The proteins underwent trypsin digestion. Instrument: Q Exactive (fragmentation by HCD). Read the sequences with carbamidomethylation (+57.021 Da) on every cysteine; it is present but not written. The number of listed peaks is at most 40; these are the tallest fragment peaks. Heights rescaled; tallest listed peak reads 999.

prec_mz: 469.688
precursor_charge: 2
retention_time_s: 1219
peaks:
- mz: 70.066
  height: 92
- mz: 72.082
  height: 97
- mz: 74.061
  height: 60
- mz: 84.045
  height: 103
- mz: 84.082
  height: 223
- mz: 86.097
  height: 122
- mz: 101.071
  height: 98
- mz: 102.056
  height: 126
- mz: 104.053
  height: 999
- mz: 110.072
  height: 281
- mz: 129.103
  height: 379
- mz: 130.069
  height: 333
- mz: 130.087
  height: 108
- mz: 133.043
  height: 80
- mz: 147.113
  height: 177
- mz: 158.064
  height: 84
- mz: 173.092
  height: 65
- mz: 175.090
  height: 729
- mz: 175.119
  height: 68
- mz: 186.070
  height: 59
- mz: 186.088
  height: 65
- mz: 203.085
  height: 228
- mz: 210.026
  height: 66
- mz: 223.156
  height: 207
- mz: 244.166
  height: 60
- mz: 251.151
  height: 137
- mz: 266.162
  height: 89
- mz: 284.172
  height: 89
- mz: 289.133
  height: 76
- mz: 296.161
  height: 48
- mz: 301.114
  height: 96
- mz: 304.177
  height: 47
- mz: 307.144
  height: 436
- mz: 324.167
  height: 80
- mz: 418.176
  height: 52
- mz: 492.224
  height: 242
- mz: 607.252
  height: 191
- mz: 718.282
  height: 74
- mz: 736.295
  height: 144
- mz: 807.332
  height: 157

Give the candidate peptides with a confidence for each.
MAEDGQCK, fairly high

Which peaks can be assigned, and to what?
84.045 (immonium E-18), 84.082 (immonium K-17), 101.071 (immonium Q), 102.056 (immonium E), 104.053 (immonium M), 129.103 (y1-18), 130.087 (y1-17), 133.043 (immonium C(cam)), 147.113 (y1), 175.090 (a2), 186.088 (internal GQ), 203.085 (b2), 289.133 (y2-18), 301.114 (internal DGQ), 307.144 (y2), 418.176 (y3-17), 492.224 (y4), 607.252 (y5), 718.282 (y6-18), 736.295 (y6), 807.332 (y7)

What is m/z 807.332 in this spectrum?
m/z 807.332 is labelled y7, which refers to the last 7 residues (AEDGQCK), charge 1+.

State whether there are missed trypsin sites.
It has none.

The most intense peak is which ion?
The peak at m/z 104.053 is the ion immonium M, which here means the immonium ion of methionine.

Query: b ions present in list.
b2.